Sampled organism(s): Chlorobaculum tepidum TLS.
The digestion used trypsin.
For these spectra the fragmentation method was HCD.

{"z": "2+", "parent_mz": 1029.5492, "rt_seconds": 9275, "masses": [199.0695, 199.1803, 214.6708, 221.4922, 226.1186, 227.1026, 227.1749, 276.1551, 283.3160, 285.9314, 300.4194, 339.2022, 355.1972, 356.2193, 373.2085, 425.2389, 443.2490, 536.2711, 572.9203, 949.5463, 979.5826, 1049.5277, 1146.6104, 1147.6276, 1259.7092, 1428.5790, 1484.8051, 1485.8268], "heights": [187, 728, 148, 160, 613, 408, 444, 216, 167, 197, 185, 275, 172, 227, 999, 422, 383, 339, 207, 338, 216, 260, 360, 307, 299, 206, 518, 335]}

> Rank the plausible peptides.
IIESMPQLGGQLAALYPEK
Match confidence: confident
Close rivals: n/a

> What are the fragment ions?
a2 199.1803; internal-PQ 226.1186; internal-PE 227.1026; b2 227.1749; y2 276.1551; internal-PQL 339.2022; y3-H2O 355.1972; b3 356.2193; y3 373.2085; b4-H2O 425.2389; b4 443.2490; y4 536.2711; y11 1146.6104; y12 1259.7092; y14 1484.8051

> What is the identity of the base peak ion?
m/z 373.2085 is due to y3, that is, the last 3 residues (PEK), charge 1+.

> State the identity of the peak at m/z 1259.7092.
m/z 1259.7092 is assigned as y12, that is, the last 12 residues (LGGQLAALYPEK), charge 1+.

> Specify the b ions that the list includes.
b2, b3 and b4.